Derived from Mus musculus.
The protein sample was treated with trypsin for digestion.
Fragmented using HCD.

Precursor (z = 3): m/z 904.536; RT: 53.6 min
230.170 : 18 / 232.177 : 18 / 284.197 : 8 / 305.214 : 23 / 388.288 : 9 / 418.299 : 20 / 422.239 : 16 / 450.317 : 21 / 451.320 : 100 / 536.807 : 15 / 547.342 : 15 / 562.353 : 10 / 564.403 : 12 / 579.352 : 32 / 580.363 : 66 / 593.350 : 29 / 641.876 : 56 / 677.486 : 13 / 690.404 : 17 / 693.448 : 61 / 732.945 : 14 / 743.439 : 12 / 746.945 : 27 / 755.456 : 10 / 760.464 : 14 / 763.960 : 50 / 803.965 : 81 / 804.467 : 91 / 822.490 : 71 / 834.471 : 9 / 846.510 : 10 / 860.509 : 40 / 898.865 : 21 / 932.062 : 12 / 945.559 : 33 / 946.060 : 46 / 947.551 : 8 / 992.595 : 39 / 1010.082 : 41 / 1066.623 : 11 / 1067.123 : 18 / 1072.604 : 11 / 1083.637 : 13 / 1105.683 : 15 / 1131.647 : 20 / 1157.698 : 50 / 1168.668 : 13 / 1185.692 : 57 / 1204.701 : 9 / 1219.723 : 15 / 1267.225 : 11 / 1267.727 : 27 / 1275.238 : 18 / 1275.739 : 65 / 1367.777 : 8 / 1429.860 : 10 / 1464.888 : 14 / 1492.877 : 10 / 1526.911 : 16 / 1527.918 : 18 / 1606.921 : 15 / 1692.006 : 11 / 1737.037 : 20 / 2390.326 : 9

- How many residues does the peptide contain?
  Peptide length = 19 residues.

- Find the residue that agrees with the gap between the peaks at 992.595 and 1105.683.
  Observed difference: 113.088. Matching residue: leucine or isoleucine (L/I). Residue mass: 113.084.

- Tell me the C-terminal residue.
  That is lysine (K).

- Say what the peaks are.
  451.320 is y(1) +K[TMTpro] | 580.363 is y(2) +E | 693.448 is y(3) +L | 822.490 is y(4) +E | 992.595 is y(5) +K[Acetyl] | 1105.683 is y(6) +L | 1219.723 is y(7) +N | 1429.860 is y(9) +PL | 1526.911 is y(10) +P | 763.960 is y(10)(2+) | 418.299 is b(1) +[TMTpro]-I | 547.342 is b(2) +E | 760.464 is b(4) +GR | 1072.604 is b(8) | 536.807 is b(8)(2+) | 1185.692 is b(9) +L | 593.350 is b(9)(2+) | 641.876 is b(10)(2+) +P | 690.404 is b(11)(2+) +P | 1492.877 is b(12) +L | 746.945 is b(12)(2+) | 1606.921 is b(13) +N | 803.965 is b(13)(2+) | 860.509 is b(14)(2+) +L | 945.559 is b(15)(2+) +K[Acetyl] | 1010.082 is b(16)(2+) +E | 1066.623 is b(17)(2+) +L | 562.353 is y(2)-H2O | 743.439 is b(4)-NH3 | 1168.668 is b(9)-NH3 | 1157.698 is a(9) | 1464.888 is a(12) | 898.865 is precursor-NH3(3+) | 284.197 is internal LK[Acetyl] | 422.239 is internal PPLN | 305.214 is whole tag | 804.467 is b(13)(2+) M+1 | 946.060 is b(15)(2+) M+1 | 1067.123 is b(17)(2+) M+1 | 1527.918 is y(10) M+1

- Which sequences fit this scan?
  [TMTpro]-IEGRPGASLPPLNLK[Acetyl]ELEK[TMTpro]
Conf.: high, 90%

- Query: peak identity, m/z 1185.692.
  m/z 1185.692 is identified as b(9), representing the first 9 residues (IEGRPGASL), charge 1+.